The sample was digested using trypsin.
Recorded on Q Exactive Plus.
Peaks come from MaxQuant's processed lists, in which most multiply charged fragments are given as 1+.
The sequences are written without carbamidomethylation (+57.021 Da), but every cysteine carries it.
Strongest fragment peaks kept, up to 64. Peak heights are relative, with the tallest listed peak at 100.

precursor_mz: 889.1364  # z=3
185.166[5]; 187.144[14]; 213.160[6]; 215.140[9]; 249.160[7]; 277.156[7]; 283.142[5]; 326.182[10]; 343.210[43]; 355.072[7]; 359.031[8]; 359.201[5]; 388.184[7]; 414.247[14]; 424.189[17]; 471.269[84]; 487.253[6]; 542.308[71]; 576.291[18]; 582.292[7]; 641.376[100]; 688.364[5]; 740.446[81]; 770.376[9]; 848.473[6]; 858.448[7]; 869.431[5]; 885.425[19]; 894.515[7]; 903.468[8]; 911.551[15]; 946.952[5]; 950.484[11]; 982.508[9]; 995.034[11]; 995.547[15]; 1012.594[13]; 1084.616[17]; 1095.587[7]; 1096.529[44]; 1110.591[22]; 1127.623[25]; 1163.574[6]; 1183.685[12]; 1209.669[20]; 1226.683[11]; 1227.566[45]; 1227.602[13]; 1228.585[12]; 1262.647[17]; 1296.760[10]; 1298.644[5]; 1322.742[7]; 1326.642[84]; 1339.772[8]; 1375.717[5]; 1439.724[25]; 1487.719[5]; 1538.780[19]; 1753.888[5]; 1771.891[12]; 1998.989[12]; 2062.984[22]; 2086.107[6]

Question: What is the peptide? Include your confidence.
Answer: {"YLM[+15.9949]LPHNPNMVIVDTK[+43.0058]VVAGAPAR": "90%"}

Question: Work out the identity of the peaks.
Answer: 343.210 -> y3 | 414.247 -> y4 | 471.269 -> y5 | 542.308 -> y6 | 641.376 -> y7 | 740.446 -> y8 | 911.551 -> y9 | 1012.594 -> y10 | 1127.623 -> y11 | 1226.683 -> y12 | 1339.772 -> y13 | 277.156 -> b2 | 424.189 -> b3 | 885.425 -> b7 | 1096.529 -> b9 | 1227.566 -> b10 | 1326.642 -> b11 | 1439.724 -> b12 | 1538.780 -> b13 | 326.182 -> y3-17 | 894.515 -> y9-17 | 1110.591 -> y11-17 | 1209.669 -> y12-17 | 1322.742 -> y13-17 | 1163.574 -> b10-64 | 1262.647 -> b11-64 | 1375.717 -> b12-64 | 869.431 -> b15-17^2 | 249.160 -> a2 | 1298.644 -> a11 | 185.166 -> int VI-28 | 213.160 -> int VI | 388.184 -> int DTK[+43.0058] | 487.253 -> int VDTK[+43.0058]

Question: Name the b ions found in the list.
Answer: b2, b3, b7, b9, b10, b11, b12 and b13.

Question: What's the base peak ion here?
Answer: The peak at m/z 641.376 comes from y7, that is, the last 7 residues (VAGAPAR), charge 1+.

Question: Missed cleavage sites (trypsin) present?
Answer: Missed sites: 0.

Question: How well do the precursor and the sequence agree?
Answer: From the calculated m/z, 889.1366, an error of -0.2 ppm follows.